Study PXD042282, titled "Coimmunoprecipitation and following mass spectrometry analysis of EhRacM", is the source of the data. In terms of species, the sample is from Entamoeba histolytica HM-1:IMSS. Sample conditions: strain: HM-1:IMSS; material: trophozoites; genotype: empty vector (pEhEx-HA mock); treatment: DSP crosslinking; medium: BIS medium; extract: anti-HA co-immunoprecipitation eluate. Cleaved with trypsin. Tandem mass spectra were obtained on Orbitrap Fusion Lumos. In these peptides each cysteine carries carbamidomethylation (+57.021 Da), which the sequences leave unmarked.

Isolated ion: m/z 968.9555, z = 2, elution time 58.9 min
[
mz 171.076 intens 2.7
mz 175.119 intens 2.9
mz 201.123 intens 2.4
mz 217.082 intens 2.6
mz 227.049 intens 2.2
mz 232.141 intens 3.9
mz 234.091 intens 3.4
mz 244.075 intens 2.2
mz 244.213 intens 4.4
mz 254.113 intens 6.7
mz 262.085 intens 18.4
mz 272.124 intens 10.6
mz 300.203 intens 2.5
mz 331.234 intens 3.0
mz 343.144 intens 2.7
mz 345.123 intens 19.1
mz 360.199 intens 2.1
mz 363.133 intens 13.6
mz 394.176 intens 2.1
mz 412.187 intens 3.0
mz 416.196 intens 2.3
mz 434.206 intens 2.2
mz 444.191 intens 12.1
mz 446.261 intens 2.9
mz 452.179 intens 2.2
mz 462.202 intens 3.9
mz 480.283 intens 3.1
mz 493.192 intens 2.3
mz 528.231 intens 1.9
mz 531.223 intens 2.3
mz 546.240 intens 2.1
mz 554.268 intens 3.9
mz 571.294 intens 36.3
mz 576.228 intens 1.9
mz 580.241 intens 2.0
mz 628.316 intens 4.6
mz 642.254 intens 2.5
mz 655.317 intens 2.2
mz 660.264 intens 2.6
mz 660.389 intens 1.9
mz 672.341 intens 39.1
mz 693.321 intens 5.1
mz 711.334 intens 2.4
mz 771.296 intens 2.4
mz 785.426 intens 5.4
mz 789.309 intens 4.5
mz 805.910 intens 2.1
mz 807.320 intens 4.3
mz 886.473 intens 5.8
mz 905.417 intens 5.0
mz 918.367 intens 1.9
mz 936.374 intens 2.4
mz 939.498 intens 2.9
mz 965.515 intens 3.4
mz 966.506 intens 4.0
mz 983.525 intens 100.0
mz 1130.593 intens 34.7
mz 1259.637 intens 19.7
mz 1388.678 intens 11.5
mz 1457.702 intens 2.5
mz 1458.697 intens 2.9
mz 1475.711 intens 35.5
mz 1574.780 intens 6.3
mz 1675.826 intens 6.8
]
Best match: TCTVSEEFPTITPNQGR (prob. 99%)
Calculated mass: 1935.8996 Da; Share of listed intensity explained: 83%; Bonds covered: 14 of 16; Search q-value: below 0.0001; Observed mass: 1935.896 Da; Residues the ladder does not order: T1-C2, P13-N14
Fragment matches: y(1) (175.119) | int. TV (201.123) | int. SE (217.082) | y(2) (232.141) | a(2) (234.091) | b(2)-H2O (244.075) | b(2) (262.085) | b(3)-H2O (345.123) | y(3) (360.199) | b(3) (363.133) | a(4) (434.206) | b(4)-H2O (444.191) | b(4) (462.202) | int. SEEF (493.192) | b(5)-H2O (531.223) | y(5)-NH3 (554.268) | y(5) (571.294) | y(6)-NH3 (655.317) | b(6)-H2O (660.264) | y(6) (672.341) | y(7) (785.426) | b(7)-H2O (789.309) | b(7) (807.320) | y(8) (886.473) | b(8)-H2O (936.374) | y(9)-H2O (965.515) | y(9)-NH3 (966.506) | y(9) (983.525) | y(10) (1130.593) | y(11) (1259.637) | y(12) (1388.678) | y(13)-H2O (1457.702) | y(13)-NH3 (1458.697) | y(13) (1475.711) | y(14) (1574.780) | y(15) (1675.826)